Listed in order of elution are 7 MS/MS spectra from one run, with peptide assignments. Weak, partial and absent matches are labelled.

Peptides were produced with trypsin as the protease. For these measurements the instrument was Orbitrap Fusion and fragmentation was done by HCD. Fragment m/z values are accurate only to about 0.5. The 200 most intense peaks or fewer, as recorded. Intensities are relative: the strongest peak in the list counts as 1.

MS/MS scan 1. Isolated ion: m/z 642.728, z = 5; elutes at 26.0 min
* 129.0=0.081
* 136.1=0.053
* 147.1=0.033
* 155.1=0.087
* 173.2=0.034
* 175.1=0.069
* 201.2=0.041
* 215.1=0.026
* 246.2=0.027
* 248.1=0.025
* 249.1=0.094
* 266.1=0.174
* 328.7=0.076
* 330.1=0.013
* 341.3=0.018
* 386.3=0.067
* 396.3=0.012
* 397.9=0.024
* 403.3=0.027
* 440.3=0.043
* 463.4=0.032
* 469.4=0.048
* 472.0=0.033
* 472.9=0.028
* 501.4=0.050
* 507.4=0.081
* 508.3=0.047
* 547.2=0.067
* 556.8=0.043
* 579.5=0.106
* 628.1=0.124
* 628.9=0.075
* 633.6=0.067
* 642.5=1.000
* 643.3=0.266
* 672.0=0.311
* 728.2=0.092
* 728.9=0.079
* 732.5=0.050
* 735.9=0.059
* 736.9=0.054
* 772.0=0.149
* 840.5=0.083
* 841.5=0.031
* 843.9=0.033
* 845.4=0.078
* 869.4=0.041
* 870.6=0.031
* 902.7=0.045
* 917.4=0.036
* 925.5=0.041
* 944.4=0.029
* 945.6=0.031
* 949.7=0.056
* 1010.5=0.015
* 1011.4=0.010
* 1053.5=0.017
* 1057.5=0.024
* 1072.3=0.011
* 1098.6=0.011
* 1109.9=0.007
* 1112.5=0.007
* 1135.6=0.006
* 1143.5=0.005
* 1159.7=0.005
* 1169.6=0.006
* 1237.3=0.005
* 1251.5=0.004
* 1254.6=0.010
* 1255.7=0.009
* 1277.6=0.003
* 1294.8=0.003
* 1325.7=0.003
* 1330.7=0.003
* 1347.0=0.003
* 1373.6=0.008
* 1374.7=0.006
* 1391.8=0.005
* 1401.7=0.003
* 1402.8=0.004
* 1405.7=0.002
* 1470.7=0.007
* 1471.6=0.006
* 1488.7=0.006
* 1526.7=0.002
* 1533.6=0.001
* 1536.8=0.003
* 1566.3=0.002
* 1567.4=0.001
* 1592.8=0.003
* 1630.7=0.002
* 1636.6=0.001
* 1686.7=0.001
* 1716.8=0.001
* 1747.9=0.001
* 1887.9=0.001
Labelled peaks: 175.1 -> y1; 328.7 -> y5 2+; 386.3 -> y6 2+; 628.1 -> y11 2+; 672.0 -> y12 2+; 772.0 -> y14 2+; 845.4 -> y15 2+; 902.7 -> y16 2+; 917.4 -> y24 3+; 949.7 -> y25 3+; 266.1 -> b2; 1053.5 -> b9; 869.4 -> y7-NH3; 248.1 -> b2-H2O; 249.1 -> b2-NH3; 579.5 -> b15-H2O 3+
Candidate peptides:
- HQPPPIRNLHQSNFSLSGAQIDDNNPRR at M+1: 0.45
- HQPPPIRNLHQ(deam)SNFSLSGAQIDDNNPRR: 0.30
- HQPPPIRNLHQSN(deam)FSLSGAQIDDNNPRR: 0.15
Neutral mass: 3208.604 Da (M+1 peak)

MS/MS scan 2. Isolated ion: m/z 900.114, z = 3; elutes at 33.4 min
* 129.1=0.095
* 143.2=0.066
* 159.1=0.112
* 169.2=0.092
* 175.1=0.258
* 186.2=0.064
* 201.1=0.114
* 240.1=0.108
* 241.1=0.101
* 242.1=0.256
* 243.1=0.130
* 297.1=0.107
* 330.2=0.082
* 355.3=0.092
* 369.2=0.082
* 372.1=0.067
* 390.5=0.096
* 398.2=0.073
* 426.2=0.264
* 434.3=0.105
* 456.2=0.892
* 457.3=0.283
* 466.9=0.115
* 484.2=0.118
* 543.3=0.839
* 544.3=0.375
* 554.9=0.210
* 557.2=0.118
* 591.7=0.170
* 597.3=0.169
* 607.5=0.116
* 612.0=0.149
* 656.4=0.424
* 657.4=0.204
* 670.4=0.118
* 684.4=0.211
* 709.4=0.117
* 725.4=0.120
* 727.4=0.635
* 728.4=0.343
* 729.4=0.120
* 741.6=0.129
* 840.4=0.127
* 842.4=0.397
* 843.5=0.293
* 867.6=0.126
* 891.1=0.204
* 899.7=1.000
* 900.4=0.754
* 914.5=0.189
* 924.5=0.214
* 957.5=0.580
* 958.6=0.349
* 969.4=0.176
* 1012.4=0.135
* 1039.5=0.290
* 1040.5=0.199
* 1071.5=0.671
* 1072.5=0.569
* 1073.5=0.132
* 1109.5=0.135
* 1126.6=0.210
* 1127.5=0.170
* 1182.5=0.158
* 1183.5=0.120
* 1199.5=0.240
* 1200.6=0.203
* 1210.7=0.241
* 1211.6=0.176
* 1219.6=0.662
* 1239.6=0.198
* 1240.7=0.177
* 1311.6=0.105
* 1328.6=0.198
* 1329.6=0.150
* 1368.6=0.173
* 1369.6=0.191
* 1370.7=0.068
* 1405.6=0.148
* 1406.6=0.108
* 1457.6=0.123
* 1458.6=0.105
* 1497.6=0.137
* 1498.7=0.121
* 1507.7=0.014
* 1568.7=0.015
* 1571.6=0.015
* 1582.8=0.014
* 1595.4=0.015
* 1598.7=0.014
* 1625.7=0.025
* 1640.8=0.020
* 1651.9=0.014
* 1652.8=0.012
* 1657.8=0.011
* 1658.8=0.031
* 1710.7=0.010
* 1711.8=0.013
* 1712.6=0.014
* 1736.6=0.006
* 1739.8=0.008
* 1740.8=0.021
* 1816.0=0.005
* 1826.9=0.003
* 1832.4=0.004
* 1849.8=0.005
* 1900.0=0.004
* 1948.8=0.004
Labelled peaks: no ion series assigned
Candidate peptides: no peptide assigned
Neutral mass: 2697.320 Da

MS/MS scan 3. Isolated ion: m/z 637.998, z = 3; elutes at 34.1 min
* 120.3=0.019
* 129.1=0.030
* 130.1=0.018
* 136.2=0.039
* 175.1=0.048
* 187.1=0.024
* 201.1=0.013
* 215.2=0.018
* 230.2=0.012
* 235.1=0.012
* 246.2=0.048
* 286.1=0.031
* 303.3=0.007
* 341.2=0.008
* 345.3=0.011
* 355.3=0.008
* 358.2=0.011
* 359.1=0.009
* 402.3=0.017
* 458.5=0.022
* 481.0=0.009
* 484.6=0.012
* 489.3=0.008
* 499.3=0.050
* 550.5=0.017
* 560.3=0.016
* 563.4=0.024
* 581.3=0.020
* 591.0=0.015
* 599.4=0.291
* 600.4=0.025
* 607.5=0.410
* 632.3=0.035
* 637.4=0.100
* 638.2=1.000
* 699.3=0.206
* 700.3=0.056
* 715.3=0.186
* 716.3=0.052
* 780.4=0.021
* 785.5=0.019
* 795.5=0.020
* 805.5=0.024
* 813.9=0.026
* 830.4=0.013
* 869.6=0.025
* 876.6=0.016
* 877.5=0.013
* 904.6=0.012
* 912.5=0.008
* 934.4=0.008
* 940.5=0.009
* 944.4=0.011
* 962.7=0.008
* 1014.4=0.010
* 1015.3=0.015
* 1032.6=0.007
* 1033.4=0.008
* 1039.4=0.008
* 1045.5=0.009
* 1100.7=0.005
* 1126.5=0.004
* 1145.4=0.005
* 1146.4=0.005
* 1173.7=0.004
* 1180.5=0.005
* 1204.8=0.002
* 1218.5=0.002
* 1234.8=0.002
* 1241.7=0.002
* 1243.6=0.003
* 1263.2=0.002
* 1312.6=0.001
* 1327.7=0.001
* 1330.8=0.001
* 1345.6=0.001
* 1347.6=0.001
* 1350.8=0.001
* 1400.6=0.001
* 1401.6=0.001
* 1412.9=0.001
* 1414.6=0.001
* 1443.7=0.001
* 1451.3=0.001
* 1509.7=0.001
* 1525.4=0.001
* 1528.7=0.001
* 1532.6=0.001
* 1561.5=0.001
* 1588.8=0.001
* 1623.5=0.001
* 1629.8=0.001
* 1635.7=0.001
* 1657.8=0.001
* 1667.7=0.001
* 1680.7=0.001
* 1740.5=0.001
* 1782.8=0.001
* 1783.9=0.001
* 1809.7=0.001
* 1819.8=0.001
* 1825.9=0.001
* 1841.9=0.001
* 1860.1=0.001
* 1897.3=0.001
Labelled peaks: 175.1 -> y1; 715.3 -> y6; 358.2 -> y6 2+; 830.4 -> y7; 944.4 -> y8; 607.5 -> y10 2+; 813.9 -> y14 2+; 699.3 -> b6; 484.6 -> b8 2+; 599.4 -> b10 2+; 869.6 -> b15 2+; 795.5 -> b7-NH3; 632.3 -> precursor-H2O 3+; 700.3 -> b6 M+1; 716.3 -> y6 M+1
Candidate peptides:
- K(ac)DQGIDLRNDPLAMQR: 0.25
Neutral mass: 1910.972 Da

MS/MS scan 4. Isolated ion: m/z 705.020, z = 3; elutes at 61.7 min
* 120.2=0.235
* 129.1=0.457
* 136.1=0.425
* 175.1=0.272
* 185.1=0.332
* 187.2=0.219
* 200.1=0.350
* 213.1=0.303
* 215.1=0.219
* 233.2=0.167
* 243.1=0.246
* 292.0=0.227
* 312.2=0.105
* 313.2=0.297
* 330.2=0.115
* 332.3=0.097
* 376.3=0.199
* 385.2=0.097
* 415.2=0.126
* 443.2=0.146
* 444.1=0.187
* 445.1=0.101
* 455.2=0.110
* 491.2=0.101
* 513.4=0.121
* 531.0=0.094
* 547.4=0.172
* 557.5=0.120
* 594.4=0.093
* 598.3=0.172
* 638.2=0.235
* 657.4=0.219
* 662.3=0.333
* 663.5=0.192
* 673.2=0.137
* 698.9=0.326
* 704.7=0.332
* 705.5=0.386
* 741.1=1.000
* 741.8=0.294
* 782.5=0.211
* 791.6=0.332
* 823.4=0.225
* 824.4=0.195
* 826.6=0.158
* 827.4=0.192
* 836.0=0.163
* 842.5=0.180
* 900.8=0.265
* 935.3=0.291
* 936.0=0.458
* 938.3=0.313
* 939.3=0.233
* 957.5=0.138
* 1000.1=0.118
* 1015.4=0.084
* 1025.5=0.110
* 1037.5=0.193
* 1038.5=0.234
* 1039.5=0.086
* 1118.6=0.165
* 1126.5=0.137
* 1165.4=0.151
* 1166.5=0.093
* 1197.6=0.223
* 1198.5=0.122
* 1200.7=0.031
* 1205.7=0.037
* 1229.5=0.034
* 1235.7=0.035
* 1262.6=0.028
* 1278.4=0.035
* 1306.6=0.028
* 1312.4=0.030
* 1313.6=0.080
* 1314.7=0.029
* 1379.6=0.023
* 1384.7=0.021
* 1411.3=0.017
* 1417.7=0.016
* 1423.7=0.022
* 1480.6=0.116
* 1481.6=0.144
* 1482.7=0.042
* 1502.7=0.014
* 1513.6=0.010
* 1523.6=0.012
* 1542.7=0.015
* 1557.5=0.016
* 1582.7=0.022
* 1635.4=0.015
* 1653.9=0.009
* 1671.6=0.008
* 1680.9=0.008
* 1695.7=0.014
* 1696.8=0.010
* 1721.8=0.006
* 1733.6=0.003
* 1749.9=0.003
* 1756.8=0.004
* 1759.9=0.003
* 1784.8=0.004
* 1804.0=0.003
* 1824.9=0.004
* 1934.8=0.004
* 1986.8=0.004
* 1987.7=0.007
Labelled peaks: 175.1 -> y1; 376.3 -> y3; 491.2 -> y4; 638.2 -> y5; 823.4 -> y7; 938.3 -> y8; 1037.5 -> y9; 1313.6 -> y11; 657.4 -> y11 2+; 1384.7 -> y12; 1481.6 -> y13; 741.1 -> y13 2+; 1582.7 -> y14; 791.6 -> y14 2+; 827.4 -> y15 2+; 900.8 -> y16 2+; 957.5 -> y17 2+; 662.3 -> y18 3+; 200.1 -> b2; 313.2 -> b3; 443.2 -> b4-NH3; 513.4 -> b5-H2O; 782.5 -> b8-H2O; 1262.6 -> a12; 698.9 -> precursor-H2O 3+; 120.2 -> F immonium; 939.3 -> y8 M+1; 1314.7 -> y11 M+1; 1482.7 -> y13 M+1
Candidate peptides:
- QAIFATPAFQ(deam)VDGKFDNSR: 0.90
Calculated mass: 2112.0276 Da
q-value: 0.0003
Neutral mass: 2112.038 Da
Order taken from the database: F9-Q10, G13-K14, N17-S18

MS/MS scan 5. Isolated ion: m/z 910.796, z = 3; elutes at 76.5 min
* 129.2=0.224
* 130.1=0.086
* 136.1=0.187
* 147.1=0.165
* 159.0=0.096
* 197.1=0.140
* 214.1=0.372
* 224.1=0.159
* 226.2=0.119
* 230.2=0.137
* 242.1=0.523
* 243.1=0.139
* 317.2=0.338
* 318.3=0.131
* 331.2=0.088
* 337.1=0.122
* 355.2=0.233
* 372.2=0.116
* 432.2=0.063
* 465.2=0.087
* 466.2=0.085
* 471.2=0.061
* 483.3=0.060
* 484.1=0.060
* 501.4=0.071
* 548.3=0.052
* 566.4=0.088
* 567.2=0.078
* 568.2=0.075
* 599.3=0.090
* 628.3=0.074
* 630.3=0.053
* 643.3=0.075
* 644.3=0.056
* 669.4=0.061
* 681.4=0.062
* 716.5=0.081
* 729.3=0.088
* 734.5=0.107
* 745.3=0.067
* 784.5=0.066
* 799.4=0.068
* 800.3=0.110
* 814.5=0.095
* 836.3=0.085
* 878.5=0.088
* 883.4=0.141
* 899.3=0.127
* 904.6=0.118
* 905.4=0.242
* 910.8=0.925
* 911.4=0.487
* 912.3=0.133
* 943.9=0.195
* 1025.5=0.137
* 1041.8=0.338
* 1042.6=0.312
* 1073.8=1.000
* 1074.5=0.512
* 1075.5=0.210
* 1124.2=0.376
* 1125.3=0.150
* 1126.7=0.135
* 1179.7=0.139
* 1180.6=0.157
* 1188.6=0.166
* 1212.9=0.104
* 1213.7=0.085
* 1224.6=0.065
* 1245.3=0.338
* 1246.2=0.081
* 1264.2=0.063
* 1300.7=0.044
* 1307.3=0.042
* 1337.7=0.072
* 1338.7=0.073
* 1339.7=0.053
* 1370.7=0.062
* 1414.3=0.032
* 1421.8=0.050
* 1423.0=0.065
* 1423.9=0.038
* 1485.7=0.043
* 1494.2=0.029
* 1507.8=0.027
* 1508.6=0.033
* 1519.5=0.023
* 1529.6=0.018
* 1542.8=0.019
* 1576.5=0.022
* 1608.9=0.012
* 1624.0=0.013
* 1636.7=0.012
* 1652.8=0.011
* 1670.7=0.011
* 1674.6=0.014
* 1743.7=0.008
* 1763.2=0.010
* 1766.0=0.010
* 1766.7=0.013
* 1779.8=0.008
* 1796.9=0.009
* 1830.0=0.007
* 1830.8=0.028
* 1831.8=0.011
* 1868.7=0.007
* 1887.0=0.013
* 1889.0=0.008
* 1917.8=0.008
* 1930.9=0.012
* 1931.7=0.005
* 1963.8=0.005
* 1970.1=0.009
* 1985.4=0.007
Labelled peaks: 147.1 -> y1; 317.2 -> y3; 432.2 -> y4; 628.3 -> y6; 784.5 -> y7; 1075.5 -> y9; 1337.7 -> y11; 669.4 -> y11 2+; 1670.7 -> y13; 836.3 -> y13 2+; 943.9 -> y16 2+; 1073.8 -> y18 2+; 1124.2 -> y19 2+; 1188.6 -> y20 2+; 242.1 -> b2; 355.2 -> b3; 483.3 -> b4; 681.4 -> b6; 224.1 -> b2-H2O; 337.1 -> b3-H2O; 465.2 -> b4-H2O; 883.4 -> b8-H2O; 214.1 -> a2; 904.6 -> precursor-H2O 3+; 136.1 -> Y immonium; 159.0 -> W immonium; 1338.7 -> y11 M+1
Candidate peptides:
- QLIQTPYGSAWM(ox)YVYQRPVDGLK at M+1: 0.35
- QLIQTPYGSAWM(ox)YVYQ(deam)RPVDGLK: 0.20
Neutral mass: 2729.366 Da (M+1 peak)

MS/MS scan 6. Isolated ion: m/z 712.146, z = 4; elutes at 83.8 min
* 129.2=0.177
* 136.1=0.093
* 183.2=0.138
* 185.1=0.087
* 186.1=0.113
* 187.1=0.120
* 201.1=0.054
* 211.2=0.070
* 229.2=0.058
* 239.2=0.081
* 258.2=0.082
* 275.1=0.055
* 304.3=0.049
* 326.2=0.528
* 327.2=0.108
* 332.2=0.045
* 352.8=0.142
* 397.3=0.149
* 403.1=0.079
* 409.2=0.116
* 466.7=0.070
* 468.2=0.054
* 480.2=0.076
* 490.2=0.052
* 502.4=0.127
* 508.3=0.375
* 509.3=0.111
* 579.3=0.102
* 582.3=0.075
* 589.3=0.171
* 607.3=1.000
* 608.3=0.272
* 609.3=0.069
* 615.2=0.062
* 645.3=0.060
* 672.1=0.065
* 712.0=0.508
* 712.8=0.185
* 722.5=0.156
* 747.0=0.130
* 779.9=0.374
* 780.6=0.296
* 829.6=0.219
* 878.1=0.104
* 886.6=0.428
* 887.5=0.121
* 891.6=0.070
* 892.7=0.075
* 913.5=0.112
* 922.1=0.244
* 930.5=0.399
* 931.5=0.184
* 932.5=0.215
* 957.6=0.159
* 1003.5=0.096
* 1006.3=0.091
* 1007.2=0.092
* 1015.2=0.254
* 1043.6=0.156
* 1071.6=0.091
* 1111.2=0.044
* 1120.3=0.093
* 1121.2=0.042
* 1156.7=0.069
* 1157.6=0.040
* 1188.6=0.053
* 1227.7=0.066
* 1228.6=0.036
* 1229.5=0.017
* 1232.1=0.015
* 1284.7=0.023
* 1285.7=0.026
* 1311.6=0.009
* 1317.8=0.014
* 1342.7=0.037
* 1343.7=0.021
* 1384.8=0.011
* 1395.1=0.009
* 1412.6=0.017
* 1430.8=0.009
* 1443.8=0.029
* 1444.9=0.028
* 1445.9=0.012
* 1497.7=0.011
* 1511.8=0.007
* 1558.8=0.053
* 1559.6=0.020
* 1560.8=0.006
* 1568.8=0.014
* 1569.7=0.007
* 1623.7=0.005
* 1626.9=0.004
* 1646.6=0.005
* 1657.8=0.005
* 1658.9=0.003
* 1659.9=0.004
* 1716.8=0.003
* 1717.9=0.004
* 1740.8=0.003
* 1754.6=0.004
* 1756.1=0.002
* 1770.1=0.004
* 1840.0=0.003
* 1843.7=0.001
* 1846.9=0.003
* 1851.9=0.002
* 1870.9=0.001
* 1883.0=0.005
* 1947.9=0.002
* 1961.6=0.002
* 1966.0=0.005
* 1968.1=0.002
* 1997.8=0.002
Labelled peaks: no ion series assigned
Candidate peptides: no confident match
Neutral mass: 2844.555 Da

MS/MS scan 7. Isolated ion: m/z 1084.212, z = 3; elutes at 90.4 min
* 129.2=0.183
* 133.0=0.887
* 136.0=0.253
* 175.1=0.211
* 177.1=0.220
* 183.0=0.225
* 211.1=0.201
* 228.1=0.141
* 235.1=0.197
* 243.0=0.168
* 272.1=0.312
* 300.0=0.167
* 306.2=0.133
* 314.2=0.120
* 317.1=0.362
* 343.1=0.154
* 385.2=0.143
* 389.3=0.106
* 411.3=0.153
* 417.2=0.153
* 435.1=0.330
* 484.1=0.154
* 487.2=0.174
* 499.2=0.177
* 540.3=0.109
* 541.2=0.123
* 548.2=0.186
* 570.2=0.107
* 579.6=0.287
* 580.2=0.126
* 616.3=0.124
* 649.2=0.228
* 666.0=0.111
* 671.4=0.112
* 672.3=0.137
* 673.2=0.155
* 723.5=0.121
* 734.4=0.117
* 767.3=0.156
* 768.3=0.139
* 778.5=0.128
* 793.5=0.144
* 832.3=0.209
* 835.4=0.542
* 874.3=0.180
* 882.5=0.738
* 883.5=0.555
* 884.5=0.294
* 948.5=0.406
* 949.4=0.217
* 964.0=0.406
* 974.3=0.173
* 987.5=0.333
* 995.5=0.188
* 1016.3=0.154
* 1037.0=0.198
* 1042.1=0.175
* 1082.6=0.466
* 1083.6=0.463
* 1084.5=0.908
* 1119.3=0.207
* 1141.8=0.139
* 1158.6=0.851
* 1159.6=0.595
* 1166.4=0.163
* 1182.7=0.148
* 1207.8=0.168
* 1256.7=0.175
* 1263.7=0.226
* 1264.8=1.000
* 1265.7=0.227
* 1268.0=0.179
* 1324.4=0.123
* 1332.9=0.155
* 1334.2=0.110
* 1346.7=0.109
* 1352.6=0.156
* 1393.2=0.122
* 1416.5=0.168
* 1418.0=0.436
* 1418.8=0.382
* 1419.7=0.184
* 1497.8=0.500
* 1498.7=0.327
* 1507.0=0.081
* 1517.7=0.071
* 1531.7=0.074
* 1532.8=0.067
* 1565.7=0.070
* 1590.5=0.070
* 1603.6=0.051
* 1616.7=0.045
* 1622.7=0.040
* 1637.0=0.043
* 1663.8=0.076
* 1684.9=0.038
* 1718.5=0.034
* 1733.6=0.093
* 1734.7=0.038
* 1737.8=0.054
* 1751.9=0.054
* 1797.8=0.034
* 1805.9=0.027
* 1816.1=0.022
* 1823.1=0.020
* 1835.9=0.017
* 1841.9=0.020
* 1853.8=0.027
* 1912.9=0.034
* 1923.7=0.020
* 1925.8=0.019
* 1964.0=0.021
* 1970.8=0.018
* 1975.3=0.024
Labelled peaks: 175.1 -> y1; 272.1 -> y2; 385.2 -> y3; 649.2 -> y5; 835.4 -> y7; 948.5 -> y8; 1158.6 -> y10; 1531.7 -> y13; 1016.3 -> y18 2+; 1590.5 -> y27 2+; 235.1 -> b2; 306.2 -> b3; 435.1 -> b4; 734.4 -> b6; 1517.7 -> b13; 1964.0 -> b17; 417.2 -> b4-H2O; 548.2 -> y4 or b5; 1352.6 -> y23 2+ or b24 2+; 136.0 -> Y immonium; 949.4 -> y8 M+1; 1159.6 -> y10 M+1; 1532.8 -> y13 M+1
Candidate peptides:
- AYAEIWLDQEKVATTDEEPILGQ(deam)TYLPR: 0.98
Calculated mass: 3249.6081 Da
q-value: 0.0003
Neutral mass: 3249.614 Da
Order taken from the database: I5-W6, L7-E10, K11-A13, D16-E17, P19-I20, G22-Q23, T24-Y25